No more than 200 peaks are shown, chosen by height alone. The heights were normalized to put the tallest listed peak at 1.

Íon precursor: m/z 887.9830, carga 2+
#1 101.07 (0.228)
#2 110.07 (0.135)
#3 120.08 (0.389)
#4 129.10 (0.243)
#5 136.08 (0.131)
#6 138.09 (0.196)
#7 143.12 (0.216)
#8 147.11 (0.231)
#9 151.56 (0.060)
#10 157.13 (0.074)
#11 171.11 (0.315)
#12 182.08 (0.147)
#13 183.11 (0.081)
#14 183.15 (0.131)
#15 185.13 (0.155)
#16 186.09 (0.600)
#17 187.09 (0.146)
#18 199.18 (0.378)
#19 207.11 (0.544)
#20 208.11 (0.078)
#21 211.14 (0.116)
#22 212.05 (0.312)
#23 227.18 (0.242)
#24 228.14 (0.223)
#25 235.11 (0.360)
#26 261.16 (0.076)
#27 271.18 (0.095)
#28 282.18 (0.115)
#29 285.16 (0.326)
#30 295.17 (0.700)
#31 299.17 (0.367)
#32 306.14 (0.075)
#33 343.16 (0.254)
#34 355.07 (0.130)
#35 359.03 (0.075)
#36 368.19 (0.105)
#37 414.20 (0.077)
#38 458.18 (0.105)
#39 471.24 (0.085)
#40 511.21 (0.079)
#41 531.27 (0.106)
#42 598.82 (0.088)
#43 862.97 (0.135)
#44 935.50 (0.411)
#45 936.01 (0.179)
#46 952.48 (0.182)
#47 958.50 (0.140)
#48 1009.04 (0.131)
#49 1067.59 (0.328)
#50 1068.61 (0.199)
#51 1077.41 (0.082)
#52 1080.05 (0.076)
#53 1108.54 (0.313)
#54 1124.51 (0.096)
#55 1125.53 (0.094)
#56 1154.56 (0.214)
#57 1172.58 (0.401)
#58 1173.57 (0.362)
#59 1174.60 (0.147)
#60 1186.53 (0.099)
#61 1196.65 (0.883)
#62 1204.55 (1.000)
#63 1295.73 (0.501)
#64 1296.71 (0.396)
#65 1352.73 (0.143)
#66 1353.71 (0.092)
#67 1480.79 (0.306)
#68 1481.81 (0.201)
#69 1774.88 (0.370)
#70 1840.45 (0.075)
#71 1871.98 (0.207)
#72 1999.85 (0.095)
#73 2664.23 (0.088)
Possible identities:
1. IIEDLVREVEVGQLY 0.99
Elemental formula: C80H131N19O26 | Monoisotopic mass: 1773.9513 Da | Precursor error: +0.1 ppm | Explained intensity: 31% | Cleavages seen: 8 of 14 | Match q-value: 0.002 | Species: Bacillus subtilis | Neutral mass: 1773.951 Da | Specificity: one end was not made by the enzyme
Peak annotations: 101.07 imm Q | 136.08 imm Y | 182.08 y1 | 199.18 a2 | 227.18 b2 | 285.16 internal-VGQ | 295.17 y2 | 299.17 internal-GQL | 414.20 internal-EVGQ | 471.24 b4 | 598.82 b10^2 | 1067.59 b9 | 1174.60 y10-NH3 | 1196.65 b10 | 1295.73 b11 | 1352.73 b12 | 1480.79 b13

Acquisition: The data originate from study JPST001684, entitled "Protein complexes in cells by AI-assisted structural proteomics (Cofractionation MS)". Sample origin: Bacillus subtilis subsp. subtilis str. 168. Cleaved with trypsin. The data come from Q Exactive.